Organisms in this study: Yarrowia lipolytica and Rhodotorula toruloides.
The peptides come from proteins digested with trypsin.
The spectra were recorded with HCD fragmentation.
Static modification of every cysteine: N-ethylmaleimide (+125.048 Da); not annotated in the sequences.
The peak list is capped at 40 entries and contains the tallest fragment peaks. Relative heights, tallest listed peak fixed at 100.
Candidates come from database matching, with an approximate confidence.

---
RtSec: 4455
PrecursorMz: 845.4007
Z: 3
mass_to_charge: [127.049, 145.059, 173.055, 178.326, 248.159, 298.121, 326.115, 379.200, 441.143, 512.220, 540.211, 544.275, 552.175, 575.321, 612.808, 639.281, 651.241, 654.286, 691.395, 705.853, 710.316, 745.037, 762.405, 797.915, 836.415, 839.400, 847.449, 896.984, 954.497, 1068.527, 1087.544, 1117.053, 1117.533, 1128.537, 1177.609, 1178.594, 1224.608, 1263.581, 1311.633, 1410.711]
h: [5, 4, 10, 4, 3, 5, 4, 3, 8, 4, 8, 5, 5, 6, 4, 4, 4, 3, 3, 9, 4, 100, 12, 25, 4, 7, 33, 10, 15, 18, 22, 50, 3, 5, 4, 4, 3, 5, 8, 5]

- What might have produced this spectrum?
  GDEPCDVVAIVSHPEGQTPVMTK (firm, 99%)

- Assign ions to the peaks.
  y(2): 248.159
y(3): 379.200
y(5): 575.321
y(10): 1087.544
y(10)^2: 544.275
y(11): 1224.608
y(11)^2: 612.808
y(12): 1311.633
y(13): 1410.711
y(13)^2: 705.853
y(15)^2: 797.915
y(16)^2: 847.449
y(17)^2: 896.984
y(18)^2: 954.497
y(19)^2: 1068.527
y(20)^2: 1117.053
y(20)^3: 745.037
b(2): 173.055
a(2): 145.059
parent-H2O^3: 839.400
PC-CO internal: 298.121
PC internal: 326.115
PCD internal: 441.143
PCDV internal: 540.211
PCDVV internal: 639.281
PCDVVA internal: 710.316